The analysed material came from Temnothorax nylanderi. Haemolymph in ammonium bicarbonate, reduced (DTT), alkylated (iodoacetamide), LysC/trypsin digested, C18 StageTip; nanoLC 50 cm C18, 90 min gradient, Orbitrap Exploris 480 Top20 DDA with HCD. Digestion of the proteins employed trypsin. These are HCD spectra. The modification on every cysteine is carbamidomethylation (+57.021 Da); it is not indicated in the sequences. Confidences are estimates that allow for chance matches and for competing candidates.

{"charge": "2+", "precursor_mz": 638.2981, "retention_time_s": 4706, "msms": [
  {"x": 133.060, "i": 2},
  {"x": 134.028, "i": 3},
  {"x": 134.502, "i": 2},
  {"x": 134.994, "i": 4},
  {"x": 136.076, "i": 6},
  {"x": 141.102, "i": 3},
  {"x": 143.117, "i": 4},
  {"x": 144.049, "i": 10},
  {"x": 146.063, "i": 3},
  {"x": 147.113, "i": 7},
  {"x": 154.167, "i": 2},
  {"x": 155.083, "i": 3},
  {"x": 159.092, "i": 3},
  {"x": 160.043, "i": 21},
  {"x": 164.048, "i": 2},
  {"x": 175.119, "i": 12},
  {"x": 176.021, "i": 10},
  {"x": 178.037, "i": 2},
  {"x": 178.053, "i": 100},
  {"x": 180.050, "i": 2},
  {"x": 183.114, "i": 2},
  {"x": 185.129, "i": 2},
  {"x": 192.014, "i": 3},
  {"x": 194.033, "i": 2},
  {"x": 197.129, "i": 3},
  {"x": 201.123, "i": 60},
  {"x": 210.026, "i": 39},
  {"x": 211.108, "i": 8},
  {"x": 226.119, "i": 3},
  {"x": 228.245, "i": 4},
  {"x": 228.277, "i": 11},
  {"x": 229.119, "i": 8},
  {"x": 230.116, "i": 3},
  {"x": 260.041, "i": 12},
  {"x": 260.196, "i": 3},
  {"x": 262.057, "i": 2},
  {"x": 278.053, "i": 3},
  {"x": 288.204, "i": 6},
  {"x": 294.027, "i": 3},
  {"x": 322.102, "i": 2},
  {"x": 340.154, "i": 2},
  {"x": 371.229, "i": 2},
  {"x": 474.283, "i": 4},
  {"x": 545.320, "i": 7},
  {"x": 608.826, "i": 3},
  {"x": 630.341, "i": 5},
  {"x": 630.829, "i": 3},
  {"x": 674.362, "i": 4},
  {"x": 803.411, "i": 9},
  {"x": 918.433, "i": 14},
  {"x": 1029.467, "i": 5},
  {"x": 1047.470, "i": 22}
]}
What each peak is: y1 +R at 175.119, y2 +I at 288.204, y3 +W at 474.283, y4 +A at 545.320, y5 +E at 674.362, y6 +E at 803.411, y7 +D at 918.433, y8 +E at 1047.470, b2 +DI at 229.119, y8-H2O at 1029.467, b2-H2O at 211.108, b3-H2O at 340.154, a2 at 201.123, imm(W) at 159.092
Matches:
1) DIEDEEAWIR 0.99
Modifications: none | Chemical formula: C55H82N14O21 | Share of listed intensity explained: 36% | Measured neutral mass: 1274.582 Da